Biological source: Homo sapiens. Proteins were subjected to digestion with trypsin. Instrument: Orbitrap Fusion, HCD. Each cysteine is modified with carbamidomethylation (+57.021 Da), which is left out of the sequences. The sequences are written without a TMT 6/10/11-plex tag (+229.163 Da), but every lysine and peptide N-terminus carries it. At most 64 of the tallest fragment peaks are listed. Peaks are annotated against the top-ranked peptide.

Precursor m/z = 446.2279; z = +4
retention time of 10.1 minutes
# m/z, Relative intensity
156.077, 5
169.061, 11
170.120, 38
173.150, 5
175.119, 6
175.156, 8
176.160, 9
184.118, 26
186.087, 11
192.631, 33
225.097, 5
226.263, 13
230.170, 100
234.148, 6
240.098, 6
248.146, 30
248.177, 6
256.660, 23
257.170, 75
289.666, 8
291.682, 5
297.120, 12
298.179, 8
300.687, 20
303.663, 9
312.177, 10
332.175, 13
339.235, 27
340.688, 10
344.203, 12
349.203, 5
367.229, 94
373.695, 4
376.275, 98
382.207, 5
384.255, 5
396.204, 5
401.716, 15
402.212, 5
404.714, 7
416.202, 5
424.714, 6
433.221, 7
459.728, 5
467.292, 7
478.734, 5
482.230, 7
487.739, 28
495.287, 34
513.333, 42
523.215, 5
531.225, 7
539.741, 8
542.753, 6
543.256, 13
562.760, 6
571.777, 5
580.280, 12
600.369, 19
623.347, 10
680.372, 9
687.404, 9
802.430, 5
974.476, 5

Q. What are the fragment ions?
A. {"376.275": "y1+", "513.333": "y2+", "257.170": "y2++", "600.369": "y3+", "300.687": "y3++", "687.404": "y4+", "344.203": "y4++", "802.430": "y5+", "401.716": "y5++", "974.476": "y7+", "487.739": "y7++", "580.280": "y9++", "367.229": "b1+", "184.118": "b1++", "495.287": "b2+", "248.146": "b2++", "623.347": "b3+", "312.177": "b3++", "680.372": "b4+", "340.688": "b4++", "404.714": "b5++", "433.221": "b6++", "291.682": "y3-H2O++", "478.734": "y7-H2O++", "543.256": "y8-NH3++", "303.663": "b3-NH3++", "332.175": "b4-NH3++", "396.204": "b5-NH3++", "424.714": "b6-NH3++", "482.230": "b7-NH3++", "539.741": "b8-NH3++", "339.235": "a1+", "467.292": "a2+", "186.087": "internal-QG", "225.097": "internal-SH", "230.170": "intact tag"}

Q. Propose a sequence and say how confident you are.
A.
1. HQQGQGDDSSHK | secure

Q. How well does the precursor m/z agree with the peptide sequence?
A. The expected m/z is 446.2287, making the error -1.9 ppm.

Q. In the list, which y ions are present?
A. y1, y2, y3, y4, y5, y7 and y9.

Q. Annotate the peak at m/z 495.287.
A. That's b2+ at m/z 495.287, in other words the first 2 residues (HQ), charge 1+.